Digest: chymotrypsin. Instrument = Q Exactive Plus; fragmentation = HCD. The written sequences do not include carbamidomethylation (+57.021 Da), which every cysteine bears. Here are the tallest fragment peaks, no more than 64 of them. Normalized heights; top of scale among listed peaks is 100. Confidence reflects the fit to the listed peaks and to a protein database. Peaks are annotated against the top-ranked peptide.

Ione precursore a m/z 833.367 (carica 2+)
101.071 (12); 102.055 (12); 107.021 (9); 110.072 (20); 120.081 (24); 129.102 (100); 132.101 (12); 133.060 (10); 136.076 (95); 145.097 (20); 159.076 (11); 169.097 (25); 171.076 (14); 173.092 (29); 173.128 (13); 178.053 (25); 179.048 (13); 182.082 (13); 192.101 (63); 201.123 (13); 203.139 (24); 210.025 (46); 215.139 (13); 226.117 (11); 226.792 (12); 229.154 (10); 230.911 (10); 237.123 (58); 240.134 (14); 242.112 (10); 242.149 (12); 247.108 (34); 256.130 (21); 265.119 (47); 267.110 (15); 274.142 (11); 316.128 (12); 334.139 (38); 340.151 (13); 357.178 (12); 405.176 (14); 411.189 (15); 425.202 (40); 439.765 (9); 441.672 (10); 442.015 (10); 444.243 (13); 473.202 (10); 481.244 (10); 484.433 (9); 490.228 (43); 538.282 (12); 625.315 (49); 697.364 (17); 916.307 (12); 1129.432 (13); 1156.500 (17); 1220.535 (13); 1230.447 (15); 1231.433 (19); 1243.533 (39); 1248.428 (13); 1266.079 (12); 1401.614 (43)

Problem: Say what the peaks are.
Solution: imm(E) at 102.055, imm(Y) at 136.076, y1 at 182.082, a2 at 237.123, b2-H2O at 247.108, b2 at 265.119, b3-H2O at 334.139, b4-H2O at 405.176, y3 at 425.202, int(SLKD) at 444.243, y4 at 538.282, y5 at 625.315, y10 at 1156.500, y11 at 1243.533, y13 at 1401.614

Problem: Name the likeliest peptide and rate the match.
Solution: YTSASGDEMVSLKDY
Probability: 0.99

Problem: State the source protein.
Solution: Heat shock protein HSP 90-alpha (HSP90AA1, P07900), residues 466 to 480.

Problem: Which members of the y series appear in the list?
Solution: y1, y3, y4, y5, y10, y11 and y13.

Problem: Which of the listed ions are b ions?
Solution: b2.

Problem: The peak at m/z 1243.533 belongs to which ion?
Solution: The peak at m/z 1243.533 is the ion y11, which here means the last 11 residues (SGDEMVSLKDY), charge 1+.